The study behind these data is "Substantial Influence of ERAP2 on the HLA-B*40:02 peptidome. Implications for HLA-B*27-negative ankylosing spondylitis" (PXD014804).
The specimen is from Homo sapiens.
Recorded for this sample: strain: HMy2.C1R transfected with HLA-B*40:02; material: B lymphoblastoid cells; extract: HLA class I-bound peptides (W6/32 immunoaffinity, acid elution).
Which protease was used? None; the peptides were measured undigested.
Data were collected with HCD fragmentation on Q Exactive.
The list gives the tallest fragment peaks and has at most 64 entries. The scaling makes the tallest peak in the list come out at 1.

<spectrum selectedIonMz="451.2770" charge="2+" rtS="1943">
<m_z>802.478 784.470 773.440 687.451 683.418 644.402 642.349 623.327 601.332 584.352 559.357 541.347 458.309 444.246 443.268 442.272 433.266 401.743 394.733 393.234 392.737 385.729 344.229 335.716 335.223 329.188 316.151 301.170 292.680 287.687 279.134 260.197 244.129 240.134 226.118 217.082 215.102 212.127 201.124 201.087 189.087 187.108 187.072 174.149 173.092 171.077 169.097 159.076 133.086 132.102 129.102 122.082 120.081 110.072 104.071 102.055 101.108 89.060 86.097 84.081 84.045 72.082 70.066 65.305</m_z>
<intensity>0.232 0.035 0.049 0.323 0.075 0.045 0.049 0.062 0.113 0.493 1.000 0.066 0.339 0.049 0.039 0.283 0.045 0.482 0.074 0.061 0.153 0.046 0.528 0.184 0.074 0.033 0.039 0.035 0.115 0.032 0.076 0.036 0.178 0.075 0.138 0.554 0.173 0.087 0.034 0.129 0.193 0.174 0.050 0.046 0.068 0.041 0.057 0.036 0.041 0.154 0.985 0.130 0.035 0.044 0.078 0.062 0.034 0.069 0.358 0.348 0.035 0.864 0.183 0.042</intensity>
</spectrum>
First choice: VDKTGRIL 90%
PTMs: none; Calculated mass: 900.5393 Da; Share of listed intensity explained: 58%; Backbone bonds with an ion: 6 of 7; Precursor neutral mass: 900.539 Da; Order not shown by the fragments: G5-R6
What each peak is:
ion	m/z
Imm-V	72.082
Imm-K-NH3	84.081
Imm-L/I	86.097
Imm-K	101.108
y1	132.102
int(TG)	159.076
a2	187.108
b2	215.102
int(DK)	244.129
b6 2+	329.188
y6-H2O 2+	335.223
y6-NH3 2+	335.716
y6 2+	344.229
b7 2+	385.729
y7-H2O 2+	392.737
y7-NH3 2+	393.234
y7 2+	401.743
parent-H2O 2+	442.272
b4	444.246
y4	458.309
y5-H2O	541.347
y5	559.357
y6	687.451
y7-H2O	784.470
y7	802.478